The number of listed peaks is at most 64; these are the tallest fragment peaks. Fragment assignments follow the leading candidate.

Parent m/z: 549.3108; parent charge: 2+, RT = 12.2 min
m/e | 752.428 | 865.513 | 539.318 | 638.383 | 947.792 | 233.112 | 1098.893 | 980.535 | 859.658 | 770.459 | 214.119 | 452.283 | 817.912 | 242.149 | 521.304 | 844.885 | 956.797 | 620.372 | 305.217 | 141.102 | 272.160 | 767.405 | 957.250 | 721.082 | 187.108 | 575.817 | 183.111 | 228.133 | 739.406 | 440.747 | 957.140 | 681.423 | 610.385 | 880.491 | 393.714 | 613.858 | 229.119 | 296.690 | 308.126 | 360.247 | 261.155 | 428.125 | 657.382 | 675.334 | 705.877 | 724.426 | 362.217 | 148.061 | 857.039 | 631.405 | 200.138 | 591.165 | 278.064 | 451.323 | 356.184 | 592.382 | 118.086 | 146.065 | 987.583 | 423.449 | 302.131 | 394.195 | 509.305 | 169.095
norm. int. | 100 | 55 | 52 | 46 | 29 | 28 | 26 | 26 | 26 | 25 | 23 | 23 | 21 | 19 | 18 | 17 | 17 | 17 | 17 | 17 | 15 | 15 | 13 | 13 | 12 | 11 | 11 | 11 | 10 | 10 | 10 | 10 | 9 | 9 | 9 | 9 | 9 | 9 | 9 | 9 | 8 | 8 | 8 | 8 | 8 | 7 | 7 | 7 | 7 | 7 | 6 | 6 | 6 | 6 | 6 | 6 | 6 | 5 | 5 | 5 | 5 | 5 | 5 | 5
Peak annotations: 118.086 is y1 +V | 233.112 is y2 +D | 452.283 is b1 +(+304.21)-F | 539.318 is b2 +S | 638.383 is b3 +V | 752.428 is b4 +N | 865.513 is b5 +L | 980.535 is b6 +D | 521.304 is b2-H2O | 620.372 is b3-H2O | 610.385 is a3 | 724.426 is a4 | 305.217 is cleaved tag
Proposed sequence: (+304.21)-FSVNLDV, probability 98%
Mods: a TMTpro tag on the N-terminus
Elemental formula: C44[13C]7H81N9[15N]2O15
Calculated monoisotopic mass: 1096.6089 Da
Error: -1.7 ppm
Cleavages seen: 6 of 6
Protein match: Alpha-crystallin B chain (CRYAB, P02511)
Organism: Homo sapiens
Precursor neutral mass: 1096.607 Da
Specificity: one end was not made by the enzyme
Residues the ladder does not order: none

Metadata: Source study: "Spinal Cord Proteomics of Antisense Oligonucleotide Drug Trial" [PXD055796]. The sample derives from Homo sapiens. Proteins were subjected to digestion with trypsin. Precursors were fragmented using HCD; instrument: Orbitrap Astral.